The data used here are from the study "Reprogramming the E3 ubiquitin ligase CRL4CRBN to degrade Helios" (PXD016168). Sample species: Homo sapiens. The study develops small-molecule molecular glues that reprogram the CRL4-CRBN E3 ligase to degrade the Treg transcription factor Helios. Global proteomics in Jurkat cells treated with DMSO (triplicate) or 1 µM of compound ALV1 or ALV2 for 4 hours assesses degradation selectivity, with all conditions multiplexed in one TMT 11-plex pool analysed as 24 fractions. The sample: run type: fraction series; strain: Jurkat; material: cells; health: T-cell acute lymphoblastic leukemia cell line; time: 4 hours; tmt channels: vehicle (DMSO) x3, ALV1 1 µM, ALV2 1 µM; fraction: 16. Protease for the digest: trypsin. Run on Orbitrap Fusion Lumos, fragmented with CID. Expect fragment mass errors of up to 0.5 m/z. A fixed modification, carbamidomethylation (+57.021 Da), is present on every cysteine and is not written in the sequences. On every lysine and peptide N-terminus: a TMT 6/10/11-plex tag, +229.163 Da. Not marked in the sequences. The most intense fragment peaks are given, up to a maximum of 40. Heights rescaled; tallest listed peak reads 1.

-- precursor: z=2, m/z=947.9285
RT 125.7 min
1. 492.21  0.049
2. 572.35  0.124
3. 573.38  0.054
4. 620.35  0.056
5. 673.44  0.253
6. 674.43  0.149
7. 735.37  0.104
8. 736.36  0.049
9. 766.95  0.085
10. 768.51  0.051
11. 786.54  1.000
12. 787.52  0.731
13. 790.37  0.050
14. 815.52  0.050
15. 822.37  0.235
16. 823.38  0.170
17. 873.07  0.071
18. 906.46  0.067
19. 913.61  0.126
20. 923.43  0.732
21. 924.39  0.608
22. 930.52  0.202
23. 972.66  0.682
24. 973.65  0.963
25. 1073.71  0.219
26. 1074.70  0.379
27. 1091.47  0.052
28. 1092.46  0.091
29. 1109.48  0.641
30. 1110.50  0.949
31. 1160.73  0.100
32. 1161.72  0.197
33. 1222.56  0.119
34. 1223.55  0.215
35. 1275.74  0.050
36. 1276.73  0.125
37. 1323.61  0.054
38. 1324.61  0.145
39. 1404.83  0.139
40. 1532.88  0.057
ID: DNLTLWTSDQQDDD
Conf.: high
Formula: C76[13C]4H120N19[15N]O33; Precursor error: -0.4 ppm; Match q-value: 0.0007; Protein: 14-3-3 protein gamma (YWHAG, P61981); Taxon: Homo sapiens; Neutral mass: 1893.842 Da; Specificity: one end was not made by the enzyme; Order not fixed by the main ion series: D1-L3, Q11-D14
Identified fragments:
1. 492.21  0.049 = y4
2. 572.35  0.124 = b3
3. 573.38  0.054 = b3 13C
4. 620.35  0.056 = y5
5. 673.44  0.253 = b4
6. 674.43  0.149 = none
7. 735.37  0.104 = y6
8. 736.36  0.049 = y6 13C
9. 766.95  0.085 = none
10. 768.51  0.051 = b5-H2O
11. 786.54  1.000 = b5
12. 787.52  0.731 = none
13. 790.37  0.050 = none
14. 815.52  0.050 = none
15. 822.37  0.235 = y7
16. 823.38  0.170 = none
17. 873.07  0.071 = none
18. 906.46  0.067 = y8-NH3
19. 913.61  0.126 = none
20. 923.43  0.732 = y8
21. 924.39  0.608 = none
22. 930.52  0.202 = none
23. 972.66  0.682 = b6
24. 973.65  0.963 = none
25. 1073.71  0.219 = b7
26. 1074.70  0.379 = none
27. 1091.47  0.052 = y9-H2O
28. 1092.46  0.091 = y9-NH3
29. 1109.48  0.641 = y9
30. 1110.50  0.949 = none
31. 1160.73  0.100 = b8
32. 1161.72  0.197 = none
33. 1222.56  0.119 = y10
34. 1223.55  0.215 = none
35. 1275.74  0.050 = b9
36. 1276.73  0.125 = none
37. 1323.61  0.054 = y11
38. 1324.61  0.145 = none
39. 1404.83  0.139 = none
40. 1532.88  0.057 = y13-H2O